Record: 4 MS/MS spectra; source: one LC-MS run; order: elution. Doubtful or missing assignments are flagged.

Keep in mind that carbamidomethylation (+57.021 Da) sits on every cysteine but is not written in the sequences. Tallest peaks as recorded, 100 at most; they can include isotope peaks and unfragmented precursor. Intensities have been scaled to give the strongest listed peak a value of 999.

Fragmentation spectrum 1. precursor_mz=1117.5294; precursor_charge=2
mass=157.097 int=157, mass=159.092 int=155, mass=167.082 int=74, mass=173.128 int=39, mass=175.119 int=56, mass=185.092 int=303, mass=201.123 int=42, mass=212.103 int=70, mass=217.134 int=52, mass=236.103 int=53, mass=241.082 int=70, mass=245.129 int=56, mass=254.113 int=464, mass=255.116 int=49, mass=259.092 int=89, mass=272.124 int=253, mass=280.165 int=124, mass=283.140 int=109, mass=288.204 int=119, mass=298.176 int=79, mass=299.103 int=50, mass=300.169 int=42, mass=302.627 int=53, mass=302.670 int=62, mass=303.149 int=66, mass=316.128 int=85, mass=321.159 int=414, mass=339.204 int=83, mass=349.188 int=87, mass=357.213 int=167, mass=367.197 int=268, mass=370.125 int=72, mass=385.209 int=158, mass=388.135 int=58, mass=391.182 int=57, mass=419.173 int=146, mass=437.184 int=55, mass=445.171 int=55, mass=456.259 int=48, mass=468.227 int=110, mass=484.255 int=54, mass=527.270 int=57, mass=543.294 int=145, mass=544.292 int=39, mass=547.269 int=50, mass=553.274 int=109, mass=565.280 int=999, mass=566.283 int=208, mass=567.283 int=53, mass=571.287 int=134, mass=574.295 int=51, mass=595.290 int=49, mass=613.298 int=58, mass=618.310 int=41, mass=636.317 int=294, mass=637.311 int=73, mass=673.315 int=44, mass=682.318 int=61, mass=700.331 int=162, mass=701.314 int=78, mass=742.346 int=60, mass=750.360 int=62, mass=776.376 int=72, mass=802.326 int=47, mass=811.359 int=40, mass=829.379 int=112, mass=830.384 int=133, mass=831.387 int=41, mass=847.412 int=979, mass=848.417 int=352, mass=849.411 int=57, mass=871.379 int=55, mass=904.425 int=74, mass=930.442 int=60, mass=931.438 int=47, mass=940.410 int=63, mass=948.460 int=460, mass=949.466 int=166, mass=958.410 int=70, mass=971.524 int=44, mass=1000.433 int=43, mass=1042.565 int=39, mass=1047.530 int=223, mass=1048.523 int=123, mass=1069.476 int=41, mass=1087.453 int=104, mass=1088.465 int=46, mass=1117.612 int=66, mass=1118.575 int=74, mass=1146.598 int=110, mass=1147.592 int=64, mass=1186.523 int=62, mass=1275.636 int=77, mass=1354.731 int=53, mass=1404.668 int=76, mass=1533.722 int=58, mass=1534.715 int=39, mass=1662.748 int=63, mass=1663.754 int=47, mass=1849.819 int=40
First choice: EAMCLNTN(+0.98)GSLANGLINGDLR (unlikely); EAMCLN(+0.98)TNGSLANGLINGDLR (unlikely)
What each peak is, assuming the first: 175.119 [y1], 288.204 [y2], 574.295 [y5], 802.326 [b7-H2O], 971.524 [y9], 1042.565 [y10]

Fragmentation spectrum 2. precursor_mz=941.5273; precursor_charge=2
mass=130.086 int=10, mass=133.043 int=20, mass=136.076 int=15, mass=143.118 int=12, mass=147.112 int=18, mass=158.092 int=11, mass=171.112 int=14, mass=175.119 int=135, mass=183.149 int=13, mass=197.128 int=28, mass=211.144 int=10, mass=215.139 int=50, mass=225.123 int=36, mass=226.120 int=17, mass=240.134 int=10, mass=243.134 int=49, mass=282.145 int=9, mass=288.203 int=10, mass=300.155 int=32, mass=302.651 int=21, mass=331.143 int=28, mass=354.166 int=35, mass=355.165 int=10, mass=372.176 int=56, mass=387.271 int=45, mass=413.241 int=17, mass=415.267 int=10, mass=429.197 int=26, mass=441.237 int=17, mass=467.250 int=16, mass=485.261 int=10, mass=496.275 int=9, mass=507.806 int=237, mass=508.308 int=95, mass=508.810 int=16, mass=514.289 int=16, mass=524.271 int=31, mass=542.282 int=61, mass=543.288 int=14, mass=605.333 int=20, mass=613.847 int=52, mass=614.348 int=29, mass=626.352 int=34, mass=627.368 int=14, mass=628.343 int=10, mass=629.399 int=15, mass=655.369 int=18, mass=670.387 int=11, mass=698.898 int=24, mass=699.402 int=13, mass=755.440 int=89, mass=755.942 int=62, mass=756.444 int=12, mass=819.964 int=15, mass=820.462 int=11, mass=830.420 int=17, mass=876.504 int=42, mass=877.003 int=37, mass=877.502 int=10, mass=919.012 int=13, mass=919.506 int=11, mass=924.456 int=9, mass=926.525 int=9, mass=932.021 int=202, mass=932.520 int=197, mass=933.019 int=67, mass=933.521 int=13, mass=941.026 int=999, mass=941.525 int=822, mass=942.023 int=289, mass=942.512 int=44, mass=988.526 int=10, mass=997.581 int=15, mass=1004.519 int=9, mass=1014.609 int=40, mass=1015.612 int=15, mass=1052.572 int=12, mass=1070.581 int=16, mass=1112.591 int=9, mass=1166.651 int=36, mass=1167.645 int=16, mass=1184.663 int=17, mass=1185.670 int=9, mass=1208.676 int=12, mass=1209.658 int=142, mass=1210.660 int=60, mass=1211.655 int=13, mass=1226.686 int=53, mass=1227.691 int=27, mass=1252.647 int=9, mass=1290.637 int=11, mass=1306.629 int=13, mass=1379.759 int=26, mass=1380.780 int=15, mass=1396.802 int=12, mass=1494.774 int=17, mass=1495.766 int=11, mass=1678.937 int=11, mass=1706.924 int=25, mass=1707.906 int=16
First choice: EIEIGIPDATGRLEVLR at M+1 (confident)
What each peak is: 143.118 [internal IG-CO], 158.092 [y1-NH3], 171.112 [internal IG], 175.119 [y1], 183.149 [internal IP-CO], 211.144 [internal IP], 215.139 [a2], 225.123 [b2-H2O], 243.134 [b2], 282.145 [internal EIG-H2O], 288.203 [y2], 300.155 [internal EIG], 354.166 [b3-H2O], 372.176 [b3], 387.271 [y3], 413.241 [internal IEIG], 467.250 [b4-H2O], 485.261 [b4], 507.806 [y9²⁺], 508.308 [y9²⁺ M+1], 508.810 [y9²⁺ M+2], 514.289 [a5], 524.271 [b5-H2O], 542.282 [b5], 543.288 [b5 M+1], 605.333 [y11-NH3²⁺], 613.847 [y11²⁺], 614.348 [y11²⁺ M+1], 627.368 [a6], 629.399 [y5], 655.369 [b6], 670.387 [y12²⁺], 698.898 [y13²⁺], 699.402 [y13²⁺ M+1], 755.440 [y14²⁺], 755.942 [y14²⁺ M+1], 756.444 [y14²⁺ M+2], 819.964 [y15²⁺], 820.462 [y15²⁺ M+1], 876.504 [y16²⁺], 877.003 [y16²⁺ M+1], 877.502 [y16²⁺ M+2], 932.021 [precursor-H2O²⁺], 932.520 [precursor-H2O²⁺ M+1], 933.019 [precursor-H2O²⁺ M+2], 933.521 [precursor-H2O²⁺ M+3], 941.026 [precursor²⁺], 941.525 [precursor²⁺ M+1], 942.023 [precursor²⁺ M+2], 997.581 [y9-NH3], 1014.609 [y9], 1015.612 [y9 M+1], 1208.676 [y11-H2O], 1209.658 [y11-NH3], 1210.660 [y11-NH3 M+1], 1211.655 [y11-NH3 M+2], 1226.686 [y11], 1227.691 [y11 M+1], 1252.647 [b12], 1379.759 [y13-NH3], 1396.802 [y13], 1494.774 [b14], 1495.766 [b14 M+1], 1678.937 [a16], 1706.924 [b16]

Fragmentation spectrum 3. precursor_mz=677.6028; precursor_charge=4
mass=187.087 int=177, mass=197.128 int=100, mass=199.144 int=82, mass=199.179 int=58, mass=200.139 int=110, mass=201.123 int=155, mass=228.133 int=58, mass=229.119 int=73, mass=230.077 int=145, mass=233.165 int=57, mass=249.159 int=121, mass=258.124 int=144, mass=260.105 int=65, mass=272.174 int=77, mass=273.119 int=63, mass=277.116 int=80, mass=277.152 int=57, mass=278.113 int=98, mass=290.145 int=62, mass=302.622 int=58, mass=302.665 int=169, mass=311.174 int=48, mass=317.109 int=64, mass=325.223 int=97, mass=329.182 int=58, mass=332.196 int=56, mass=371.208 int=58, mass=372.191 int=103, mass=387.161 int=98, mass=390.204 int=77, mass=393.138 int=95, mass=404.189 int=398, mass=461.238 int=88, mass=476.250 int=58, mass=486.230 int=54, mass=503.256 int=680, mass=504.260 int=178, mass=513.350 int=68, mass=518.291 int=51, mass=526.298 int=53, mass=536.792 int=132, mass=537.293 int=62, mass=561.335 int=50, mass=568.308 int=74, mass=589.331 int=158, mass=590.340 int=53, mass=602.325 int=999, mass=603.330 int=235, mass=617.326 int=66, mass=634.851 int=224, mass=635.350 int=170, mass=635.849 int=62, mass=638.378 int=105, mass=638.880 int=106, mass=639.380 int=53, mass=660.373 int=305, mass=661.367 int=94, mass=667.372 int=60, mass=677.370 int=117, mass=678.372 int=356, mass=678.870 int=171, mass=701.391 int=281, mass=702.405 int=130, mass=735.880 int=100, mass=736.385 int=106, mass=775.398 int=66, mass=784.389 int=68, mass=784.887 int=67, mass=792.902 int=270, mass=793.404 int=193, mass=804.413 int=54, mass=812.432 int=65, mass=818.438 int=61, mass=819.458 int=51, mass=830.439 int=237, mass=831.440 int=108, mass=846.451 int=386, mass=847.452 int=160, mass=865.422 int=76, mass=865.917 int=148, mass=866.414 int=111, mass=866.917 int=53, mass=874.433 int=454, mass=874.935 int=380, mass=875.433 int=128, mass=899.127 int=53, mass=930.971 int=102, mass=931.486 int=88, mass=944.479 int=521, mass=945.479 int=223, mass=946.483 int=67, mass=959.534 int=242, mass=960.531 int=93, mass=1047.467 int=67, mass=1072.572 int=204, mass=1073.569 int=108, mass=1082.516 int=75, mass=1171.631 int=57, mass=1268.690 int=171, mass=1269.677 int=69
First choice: AKEFLAWLYNDSPVKNEVVVNDR at M+1 (confident)
What each peak is: 197.128 [internal PV], 199.144 [internal VV], 200.139 [b2], 201.123 [internal EV-CO], 229.119 [internal EV], 230.077 [internal ND], 249.159 [internal LY-CO], 258.124 [internal AW], 273.119 [y2-NH3], 277.116 [internal EF], 277.152 [internal LY], 278.113 [internal YN], 290.145 [y2], 311.174 [b3-H2O], 317.109 [internal NDS], 325.223 [internal PVK], 329.182 [b3], 332.196 [internal FLA], 371.208 [internal LAW], 372.191 [internal EFL-H2O], 387.161 [y3-NH3], 390.204 [internal EFL], 393.138 [internal YND], 404.189 [y3], 461.238 [internal EFLA], 476.250 [b4], 486.230 [y4-NH3], 503.256 [y4], 504.260 [y4 M+1], 536.792 [y9²⁺], 537.293 [y9²⁺ M+1], 561.335 [a5], 568.308 [internal PVKNE], 589.331 [b5], 602.325 [y5], 603.330 [y5 M+1], 634.851 [y11²⁺], 635.350 [y11²⁺ M+1], 635.849 [y11²⁺ M+2], 660.373 [b6], 667.372 [internal PVKNEV], 701.391 [y6], 735.880 [y13²⁺], 736.385 [y13²⁺ M+1], 784.389 [y14-NH3²⁺], 784.887 [y14-NH3²⁺ M+1], 792.902 [y14²⁺], 793.404 [y14²⁺ M+1], 812.432 [y7-H2O], 830.439 [y7], 831.440 [y7 M+1], 846.451 [b7], 847.452 [b7 M+1], 865.422 [y15-H2O²⁺], 865.917 [y15-NH3²⁺], 866.414 [y15-NH3²⁺ M+1], 866.917 [y15-NH3²⁺ M+2], 874.433 [y15²⁺], 874.935 [y15²⁺ M+1], 875.433 [y15²⁺ M+2], 930.971 [y16²⁺], 944.479 [y8], 945.479 [y8 M+1], 946.483 [y8 M+2], 959.534 [b8], 960.531 [b8 M+1], 1072.572 [y9], 1073.569 [y9 M+1], 1171.631 [y10], 1268.690 [y11]

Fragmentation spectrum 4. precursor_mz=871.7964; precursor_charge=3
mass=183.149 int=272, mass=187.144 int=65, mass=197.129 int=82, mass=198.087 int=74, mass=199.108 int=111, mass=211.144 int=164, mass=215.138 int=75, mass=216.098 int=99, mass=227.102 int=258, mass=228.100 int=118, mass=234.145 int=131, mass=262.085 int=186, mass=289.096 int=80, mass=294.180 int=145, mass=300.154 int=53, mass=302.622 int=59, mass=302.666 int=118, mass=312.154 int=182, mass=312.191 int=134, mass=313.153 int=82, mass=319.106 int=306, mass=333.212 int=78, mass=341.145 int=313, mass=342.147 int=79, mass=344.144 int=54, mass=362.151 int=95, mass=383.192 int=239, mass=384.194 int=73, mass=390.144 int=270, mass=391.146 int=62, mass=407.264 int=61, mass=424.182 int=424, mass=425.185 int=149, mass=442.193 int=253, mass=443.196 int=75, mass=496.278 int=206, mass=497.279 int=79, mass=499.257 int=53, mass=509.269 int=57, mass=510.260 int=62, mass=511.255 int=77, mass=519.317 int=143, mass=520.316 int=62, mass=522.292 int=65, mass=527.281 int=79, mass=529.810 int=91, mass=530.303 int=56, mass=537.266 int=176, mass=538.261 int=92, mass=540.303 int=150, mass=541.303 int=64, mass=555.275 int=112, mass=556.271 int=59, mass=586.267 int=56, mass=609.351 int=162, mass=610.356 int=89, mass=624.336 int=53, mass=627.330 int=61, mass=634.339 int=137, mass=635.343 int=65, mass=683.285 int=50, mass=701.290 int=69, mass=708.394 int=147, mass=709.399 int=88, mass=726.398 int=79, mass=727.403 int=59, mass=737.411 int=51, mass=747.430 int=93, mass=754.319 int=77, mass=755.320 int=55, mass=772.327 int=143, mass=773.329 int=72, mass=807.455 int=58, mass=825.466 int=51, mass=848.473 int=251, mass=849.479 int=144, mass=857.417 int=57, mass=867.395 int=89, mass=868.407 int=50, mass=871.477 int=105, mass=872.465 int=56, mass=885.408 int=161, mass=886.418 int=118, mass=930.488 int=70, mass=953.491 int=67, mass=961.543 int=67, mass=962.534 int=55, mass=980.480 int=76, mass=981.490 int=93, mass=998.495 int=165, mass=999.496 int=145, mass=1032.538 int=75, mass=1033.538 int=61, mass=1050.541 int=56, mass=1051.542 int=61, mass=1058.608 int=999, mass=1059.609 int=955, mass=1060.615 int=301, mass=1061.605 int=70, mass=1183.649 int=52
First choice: TCGAPVDAILPENTIPLTIDSVVSK at M+3 (likely); TCGAPVDAILPEN(+0.98)TIPLTIDSVVSK at M+2 (unlikely)
A deamidated peptide is hard to tell from a heavier isotope of the unmodified one.
What each peak is, assuming the first: 234.145 [y2], 262.085 [b2], 289.096 [internal CGA], 294.180 [internal TIP-H2O], 300.154 [internal DAI], 312.154 [internal PVD], 312.191 [internal TIP], 319.106 [b3], 333.212 [y3], 341.145 [internal PEN], 342.147 [internal PEN M+1], 362.151 [a4], 383.192 [internal APVD], 384.194 [internal APVD M+1], 390.144 [b4], 391.146 [b4 M+1], 442.193 [internal PENT], 443.196 [internal PENT M+1], 496.278 [internal PVDAI], 497.279 [internal PVDAI M+1], 519.317 [y5], 520.316 [y5 M+1], 529.810 [y10²⁺], 540.303 [internal PLTID], 541.303 [internal PLTID M+1], 555.275 [internal PENTI], 586.267 [b6], 627.330 [internal PLTIDS], 634.339 [y6], 635.343 [y6 M+1], 683.285 [b7-H2O], 701.290 [b7], 747.430 [y7], 754.319 [b8-H2O], 755.320 [b8-H2O M+1], 772.327 [b8], 773.329 [b8 M+1], 848.473 [y8], 849.479 [y8 M+1], 857.417 [a9], 867.395 [b9-H2O], 885.408 [b9], 886.418 [b9 M+1], 980.480 [b10-H2O], 981.490 [b10-H2O M+1], 998.495 [b10], 999.496 [b10 M+1], 1058.608 [y10], 1059.609 [y10 M+1], 1060.615 [y10 M+2]

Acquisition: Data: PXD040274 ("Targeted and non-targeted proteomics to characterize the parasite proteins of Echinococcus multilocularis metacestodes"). Derived from Echinococcus multilocularis. Digestion enzyme: trypsin. Method used for fragmentation: HCD.